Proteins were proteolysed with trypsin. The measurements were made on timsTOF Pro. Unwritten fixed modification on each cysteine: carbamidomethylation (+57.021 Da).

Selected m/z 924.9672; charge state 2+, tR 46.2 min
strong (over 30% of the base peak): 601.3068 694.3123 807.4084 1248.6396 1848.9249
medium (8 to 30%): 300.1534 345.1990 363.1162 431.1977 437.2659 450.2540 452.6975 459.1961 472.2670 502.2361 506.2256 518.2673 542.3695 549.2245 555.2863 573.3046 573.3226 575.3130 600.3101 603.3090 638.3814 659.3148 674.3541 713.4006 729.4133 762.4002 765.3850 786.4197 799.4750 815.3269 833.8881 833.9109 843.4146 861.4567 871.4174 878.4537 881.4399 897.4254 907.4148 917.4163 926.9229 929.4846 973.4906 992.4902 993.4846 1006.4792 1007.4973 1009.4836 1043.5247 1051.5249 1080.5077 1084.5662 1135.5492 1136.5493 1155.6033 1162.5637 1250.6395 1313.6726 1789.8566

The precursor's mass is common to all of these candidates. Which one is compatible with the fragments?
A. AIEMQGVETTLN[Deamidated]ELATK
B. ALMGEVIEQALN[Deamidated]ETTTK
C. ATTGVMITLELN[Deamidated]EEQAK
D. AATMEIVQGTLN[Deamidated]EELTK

B - ALMGEVIEQALN[Deamidated]ETTTK. b and y ions that find a matching peak: 0 for A, 11 for B, 1 for C and 0 for D.

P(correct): 90%
Fragment assignments: 300.1534 -> int. ALN[Deamidated], 431.1977 -> int. LMGE, 450.2540 -> y4, 502.2361 -> b5, 573.3046 -> a6, 601.3068 -> b6, 674.3541 -> y12++, 694.3123 -> y6, 807.4084 -> y7, 843.4146 -> b8, 878.4537 -> y8, 1135.5492 -> y10, 1155.6033 -> b11, 1248.6396 -> y11, 1848.9249 -> p